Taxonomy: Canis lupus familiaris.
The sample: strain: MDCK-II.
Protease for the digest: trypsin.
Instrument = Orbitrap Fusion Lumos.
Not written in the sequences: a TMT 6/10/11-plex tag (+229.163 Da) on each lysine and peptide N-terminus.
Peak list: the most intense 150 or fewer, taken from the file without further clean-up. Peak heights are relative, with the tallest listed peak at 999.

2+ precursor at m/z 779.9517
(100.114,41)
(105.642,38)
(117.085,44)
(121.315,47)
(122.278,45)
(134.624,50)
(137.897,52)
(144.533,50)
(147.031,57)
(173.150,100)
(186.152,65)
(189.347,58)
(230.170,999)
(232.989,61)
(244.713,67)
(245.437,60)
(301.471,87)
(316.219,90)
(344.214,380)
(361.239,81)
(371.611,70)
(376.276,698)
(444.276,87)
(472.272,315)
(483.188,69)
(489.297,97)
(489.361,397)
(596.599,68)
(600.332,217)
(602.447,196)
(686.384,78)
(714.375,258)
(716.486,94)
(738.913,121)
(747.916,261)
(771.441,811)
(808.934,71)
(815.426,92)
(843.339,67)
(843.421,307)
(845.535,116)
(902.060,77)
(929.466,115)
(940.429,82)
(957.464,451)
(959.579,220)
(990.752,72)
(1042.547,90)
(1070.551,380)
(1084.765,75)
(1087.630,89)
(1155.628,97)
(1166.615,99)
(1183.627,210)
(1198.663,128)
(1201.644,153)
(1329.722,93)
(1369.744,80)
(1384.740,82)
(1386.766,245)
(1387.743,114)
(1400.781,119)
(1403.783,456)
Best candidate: NQQNENLLK
Match probability: 99%
Alternatives: none
Modified residues: only the fixed ones
Molecular formula: C61[13C]8H117N17[15N]2O21
Calculated mass: 1557.8881 Da
Mass error: +0.5 ppm
Share of listed intensity explained: 68%
Cleavages seen: 8 of 8
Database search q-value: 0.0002
Source protein: Family with sequence similarity 83 member B (FAM83B, A0A8C0NCG0)
Position in protein: 657-665
Fragment matches: 230.170 cleaved tag, 316.219 a1, 344.214 b1, 376.276 y1, 444.276 a2, 472.272 b2, 489.361 y2, 600.332 b3, 602.447 y3, 686.384 a4, 714.375 b4, 716.486 y4, 771.441 prec-NH3^2+, 815.426 a5, 843.421 b5, 845.535 y5, 929.466 a6, 940.429 b6-NH3, 957.464 b6, 959.579 y6, 1042.547 a7, 1070.551 b7, 1087.630 y7, 1155.628 a8, 1166.615 b8-NH3, 1183.627 b8, 1198.663 y8-NH3